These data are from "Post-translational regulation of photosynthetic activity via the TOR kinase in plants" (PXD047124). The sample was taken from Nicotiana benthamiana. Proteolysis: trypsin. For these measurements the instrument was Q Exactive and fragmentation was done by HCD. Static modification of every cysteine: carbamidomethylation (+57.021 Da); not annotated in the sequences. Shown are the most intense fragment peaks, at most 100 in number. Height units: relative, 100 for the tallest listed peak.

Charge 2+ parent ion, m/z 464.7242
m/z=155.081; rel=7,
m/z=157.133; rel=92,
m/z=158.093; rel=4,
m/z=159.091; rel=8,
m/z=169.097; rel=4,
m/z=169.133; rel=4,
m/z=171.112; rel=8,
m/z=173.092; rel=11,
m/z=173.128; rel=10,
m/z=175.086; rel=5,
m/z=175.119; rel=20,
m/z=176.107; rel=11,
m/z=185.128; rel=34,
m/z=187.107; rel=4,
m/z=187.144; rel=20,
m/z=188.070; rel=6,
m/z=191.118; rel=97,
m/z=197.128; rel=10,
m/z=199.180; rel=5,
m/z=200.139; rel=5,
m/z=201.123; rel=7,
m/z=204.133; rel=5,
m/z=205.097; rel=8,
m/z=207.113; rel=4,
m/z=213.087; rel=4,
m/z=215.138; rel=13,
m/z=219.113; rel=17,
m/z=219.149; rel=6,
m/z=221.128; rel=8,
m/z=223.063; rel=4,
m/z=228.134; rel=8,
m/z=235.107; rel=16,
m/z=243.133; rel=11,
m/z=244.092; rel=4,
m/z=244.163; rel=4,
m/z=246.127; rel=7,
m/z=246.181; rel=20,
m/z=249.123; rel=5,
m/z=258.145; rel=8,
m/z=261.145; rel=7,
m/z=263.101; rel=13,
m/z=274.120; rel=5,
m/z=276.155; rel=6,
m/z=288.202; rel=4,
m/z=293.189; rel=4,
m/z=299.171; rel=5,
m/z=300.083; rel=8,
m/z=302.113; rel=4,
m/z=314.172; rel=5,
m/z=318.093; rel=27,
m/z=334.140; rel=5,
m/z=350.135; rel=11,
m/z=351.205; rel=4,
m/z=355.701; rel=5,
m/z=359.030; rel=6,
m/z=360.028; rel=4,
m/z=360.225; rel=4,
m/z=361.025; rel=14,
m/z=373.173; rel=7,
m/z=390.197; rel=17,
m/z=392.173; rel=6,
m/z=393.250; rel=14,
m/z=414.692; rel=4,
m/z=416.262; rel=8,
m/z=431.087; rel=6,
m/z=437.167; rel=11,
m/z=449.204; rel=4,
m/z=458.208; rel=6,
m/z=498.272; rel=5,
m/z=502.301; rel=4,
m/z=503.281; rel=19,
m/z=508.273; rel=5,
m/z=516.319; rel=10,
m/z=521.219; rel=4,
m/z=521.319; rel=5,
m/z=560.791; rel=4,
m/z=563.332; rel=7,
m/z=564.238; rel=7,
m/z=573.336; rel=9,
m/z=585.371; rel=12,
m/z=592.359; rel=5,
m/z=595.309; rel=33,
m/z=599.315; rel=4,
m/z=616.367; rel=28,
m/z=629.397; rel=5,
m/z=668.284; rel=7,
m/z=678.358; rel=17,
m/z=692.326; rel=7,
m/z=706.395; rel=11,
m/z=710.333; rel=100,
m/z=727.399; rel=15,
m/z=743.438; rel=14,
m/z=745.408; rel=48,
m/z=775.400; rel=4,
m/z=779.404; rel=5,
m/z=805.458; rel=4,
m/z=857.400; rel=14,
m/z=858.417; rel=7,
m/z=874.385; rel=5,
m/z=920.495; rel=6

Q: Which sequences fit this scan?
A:
- AFDSDFVK - 99%

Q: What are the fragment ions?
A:
191.118 → a2
219.113 → b2
246.127 → y4-NH3^2
246.181 → y2
300.083 → internal-DSD-H2O
318.093 → internal-DSD
334.140 → b3
350.135 → internal-FDS
393.250 → y3
449.204 → internal-SDFV
508.273 → y4
595.309 → y5
692.326 → y6-H2O
710.333 → y6
857.400 → y7
Likely also present: ALNLGVNVK, charge 2, m/z 464.28; its peaks: b2 185.128, b3 299.171, y3 360.225, y6 629.397, y7 743.438